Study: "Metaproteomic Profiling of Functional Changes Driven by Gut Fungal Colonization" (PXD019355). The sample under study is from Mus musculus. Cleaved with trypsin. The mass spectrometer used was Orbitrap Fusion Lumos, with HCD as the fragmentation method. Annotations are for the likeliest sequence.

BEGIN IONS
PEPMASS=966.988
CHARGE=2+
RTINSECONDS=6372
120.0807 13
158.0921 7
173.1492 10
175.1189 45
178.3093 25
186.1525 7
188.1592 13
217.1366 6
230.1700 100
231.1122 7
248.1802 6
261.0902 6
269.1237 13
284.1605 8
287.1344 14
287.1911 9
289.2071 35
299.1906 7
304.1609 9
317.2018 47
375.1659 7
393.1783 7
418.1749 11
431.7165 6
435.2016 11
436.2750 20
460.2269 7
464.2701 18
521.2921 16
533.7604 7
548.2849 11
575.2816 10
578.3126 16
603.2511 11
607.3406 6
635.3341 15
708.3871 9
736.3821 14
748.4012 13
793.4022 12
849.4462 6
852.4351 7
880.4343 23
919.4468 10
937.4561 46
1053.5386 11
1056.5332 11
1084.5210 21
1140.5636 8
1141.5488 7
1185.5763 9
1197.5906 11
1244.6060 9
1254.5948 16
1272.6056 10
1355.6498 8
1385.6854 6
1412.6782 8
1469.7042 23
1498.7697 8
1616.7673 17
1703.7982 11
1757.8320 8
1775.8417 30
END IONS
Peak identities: 175.1189 = y1; 304.1609 = y2; 435.2016 = y3; 548.2849 = y4; 748.4012 = y6; 849.4462 = y7; 1053.5386 = y9; 1140.5636 = y10; 1197.5906 = y11; 1355.6498 = y13; 1412.6782 = y14; 1469.7042 = y15; 1616.7673 = y16; 317.2018 = b1; 464.2701 = b2; 521.2921 = b3; 578.3126 = b4; 635.3341 = b5; 736.3821 = b6; 793.4022 = b7; 880.4343 = b8; 937.4561 = b9; 1084.5210 = b10; 1185.5763 = b11; 1272.6056 = b12; 1385.6854 = b13; 1498.7697 = b14; 158.0921 = y1-NH3; 287.1344 = y2-NH3; 418.1749 = y3-NH3; 919.4468 = b9-H2O; 1254.5948 = b12-H2O; 289.2071 = a1; 436.2750 = a2; 607.3406 = a5; 708.3871 = a6; 852.4351 = a8; 1056.5332 = a10; 1244.6060 = a12; 261.0902 = ME internal; 393.1783 = SGFT internal; 120.0807 = imm F; 230.1700 = cleaved tag
Top hit: (+229.16)-SFGGGTGSGFTSLLMER
P(correct): 99%
Other contenders: nothing close
PTMs: a TMT 6/10/11-plex tag on the N-terminus | Chemical formula: C81[13C]4H134N21[15N]O27S | Share of listed intensity explained: 77% | Cleavages seen: 16 of 16 | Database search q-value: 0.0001 | Order not shown by the fragments: none